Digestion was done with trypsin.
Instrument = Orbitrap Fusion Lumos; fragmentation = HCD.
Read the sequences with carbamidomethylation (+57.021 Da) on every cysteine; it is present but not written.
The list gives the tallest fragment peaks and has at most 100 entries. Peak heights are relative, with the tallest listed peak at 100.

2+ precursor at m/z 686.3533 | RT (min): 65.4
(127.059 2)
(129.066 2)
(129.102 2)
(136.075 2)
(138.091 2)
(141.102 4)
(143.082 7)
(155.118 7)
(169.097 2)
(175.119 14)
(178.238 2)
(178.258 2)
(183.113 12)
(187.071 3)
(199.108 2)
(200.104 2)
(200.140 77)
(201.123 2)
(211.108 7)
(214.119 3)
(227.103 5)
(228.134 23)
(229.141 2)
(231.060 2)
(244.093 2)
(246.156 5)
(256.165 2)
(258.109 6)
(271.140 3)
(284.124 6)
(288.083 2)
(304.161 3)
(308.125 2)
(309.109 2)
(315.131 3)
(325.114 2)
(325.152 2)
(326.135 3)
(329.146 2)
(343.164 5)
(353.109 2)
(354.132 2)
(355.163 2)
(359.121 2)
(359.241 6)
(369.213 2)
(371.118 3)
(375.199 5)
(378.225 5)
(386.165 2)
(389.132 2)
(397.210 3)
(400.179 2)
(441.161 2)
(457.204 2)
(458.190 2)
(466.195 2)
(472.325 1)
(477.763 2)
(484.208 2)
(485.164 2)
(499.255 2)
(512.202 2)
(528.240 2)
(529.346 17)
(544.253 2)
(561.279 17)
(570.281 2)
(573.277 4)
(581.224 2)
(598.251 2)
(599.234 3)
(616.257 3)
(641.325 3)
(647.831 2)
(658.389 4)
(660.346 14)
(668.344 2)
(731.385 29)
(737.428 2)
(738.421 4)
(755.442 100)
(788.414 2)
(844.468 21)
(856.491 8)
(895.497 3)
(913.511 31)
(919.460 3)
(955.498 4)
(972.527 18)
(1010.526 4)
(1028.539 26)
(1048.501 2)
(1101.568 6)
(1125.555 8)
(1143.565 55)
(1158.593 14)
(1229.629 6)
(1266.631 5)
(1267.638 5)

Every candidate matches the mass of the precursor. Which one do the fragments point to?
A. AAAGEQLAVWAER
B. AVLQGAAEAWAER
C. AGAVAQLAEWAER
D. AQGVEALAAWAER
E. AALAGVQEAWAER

A - AAAGEQLAVWAER.

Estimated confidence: 0.99
Annotated peaks:
175.12,y1
304.16,y2
375.20,y3
561.28,y4
660.35,y5
731.39,y6
844.47,y7
972.53,y8
1101.57,y9
1158.59,y10
1229.63,y11
143.08,b2
214.12,b3
271.14,b4
400.18,b5
528.24,b6
641.33,b7
544.25,y4-NH3
955.50,y8-NH3
477.76,y8-H2O^2+
200.10,internal-AAG
258.11,internal-AGE
315.13,internal-GEQ
329.15,internal-AAGE
386.17,internal-AGEQ
Likely co-fragmented peptide: NLDDGTPEGLLAR [z=2] - b2 228.13, y2 246.16, b3 343.16, y3 359.24, b4 458.19, y4 472.33, y5 529.35, b6 616.26, y6 658.39, y7 755.44, y8 856.49, y9 913.51, y10 1028.54, y11 1143.57